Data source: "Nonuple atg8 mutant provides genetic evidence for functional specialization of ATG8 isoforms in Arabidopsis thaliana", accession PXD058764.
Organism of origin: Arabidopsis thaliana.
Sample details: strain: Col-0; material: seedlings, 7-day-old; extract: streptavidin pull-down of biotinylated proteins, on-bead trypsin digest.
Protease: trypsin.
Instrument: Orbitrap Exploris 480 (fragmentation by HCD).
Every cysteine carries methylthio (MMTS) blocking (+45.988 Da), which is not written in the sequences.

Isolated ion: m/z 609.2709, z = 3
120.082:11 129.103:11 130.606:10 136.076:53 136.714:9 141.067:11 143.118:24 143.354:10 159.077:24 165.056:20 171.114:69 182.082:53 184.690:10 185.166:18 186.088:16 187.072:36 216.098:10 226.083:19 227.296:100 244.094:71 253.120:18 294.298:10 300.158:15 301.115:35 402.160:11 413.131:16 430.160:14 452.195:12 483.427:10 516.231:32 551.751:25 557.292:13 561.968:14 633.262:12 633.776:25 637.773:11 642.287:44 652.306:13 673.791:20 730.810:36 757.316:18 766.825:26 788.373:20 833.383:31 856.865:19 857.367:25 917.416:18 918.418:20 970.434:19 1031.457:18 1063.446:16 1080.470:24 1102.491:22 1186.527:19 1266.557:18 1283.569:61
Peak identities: 182.082 [y1 +Y], 253.120 [y2 +A], 633.262 [y5 +HEN], 833.383 [y7 +SI], 970.434 [y8 +H], 1186.527 [y10 +SE], 1283.569 [y11 +P], 642.287 [y11^2], 856.865 [y15^2], 171.114 [b2 +IG], 300.158 [b3 +E], 1080.470 [b10], 1266.557 [y11-NH3], 633.776 [y11-NH3^2], 1063.446 [b10-NH3], 143.118 [a2], 301.115 [GEN internal], 430.160 [GENE internal], 136.076 [Imm-Y], 857.367 [y15^2 iso1]
Candidate: IGENEPSEHSIHENAY [99%]
Formula: C77H112N22O30
Calculated mass: 1824.7915 Da
Error: -0.3 ppm
Share of listed intensity explained: 44%
Cleavages seen: 11 of 15
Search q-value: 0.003
Measured neutral mass: 1824.791 Da
Stretches of unproven order: N4-E5, S7-E8, H12-N14